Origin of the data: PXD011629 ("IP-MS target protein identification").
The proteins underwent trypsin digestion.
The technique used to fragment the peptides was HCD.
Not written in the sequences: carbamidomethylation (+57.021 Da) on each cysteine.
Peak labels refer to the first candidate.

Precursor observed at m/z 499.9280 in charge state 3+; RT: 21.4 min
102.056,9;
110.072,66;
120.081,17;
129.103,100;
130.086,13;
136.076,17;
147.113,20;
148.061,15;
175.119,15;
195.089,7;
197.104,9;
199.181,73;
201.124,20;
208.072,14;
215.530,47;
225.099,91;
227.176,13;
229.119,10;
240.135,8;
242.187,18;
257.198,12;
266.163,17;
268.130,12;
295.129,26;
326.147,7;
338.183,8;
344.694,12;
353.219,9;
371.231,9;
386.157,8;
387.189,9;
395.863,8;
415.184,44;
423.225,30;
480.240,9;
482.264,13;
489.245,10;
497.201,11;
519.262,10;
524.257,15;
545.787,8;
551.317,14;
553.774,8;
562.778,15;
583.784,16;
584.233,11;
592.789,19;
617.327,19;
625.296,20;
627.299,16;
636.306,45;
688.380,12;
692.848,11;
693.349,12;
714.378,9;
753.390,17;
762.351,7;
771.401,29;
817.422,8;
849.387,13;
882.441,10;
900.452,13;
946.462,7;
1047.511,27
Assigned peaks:
m/z 148.061: y1
m/z 295.129: y2
m/z 423.225: y3
m/z 551.317: y4
m/z 688.380: y5
m/z 344.694: y5^2+
m/z 817.422: y6
m/z 946.462: y7
m/z 1047.511: y8
m/z 524.257: y8^2+
m/z 592.789: y9^2+
m/z 636.306: y10^2+
m/z 692.848: y11^2+
m/z 227.176: b2
m/z 583.784: y9-18^2+
m/z 627.299: y10-18^2+
m/z 199.181: a2
m/z 326.147: SHT internal
m/z 338.183: LSH internal
m/z 497.201: HTEE internal
m/z 102.056: immonium E
m/z 110.072: immonium H
m/z 120.081: immonium F
m/z 693.349: y11^2+ 13C
ID: ILSHTEEHKKFE
Confidence: 99%
Modified residues: none
Precursor mass error: -0.1 ppm
Cleavages seen: 11 of 11
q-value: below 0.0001
Protein match: Very-long-chain (3R)-3-hydroxyacyl-CoA dehydratase 2 (HACD2, Q6Y1H2)
Residues: 243-254
Organism: Homo sapiens
Neutral mass: 1496.762 Da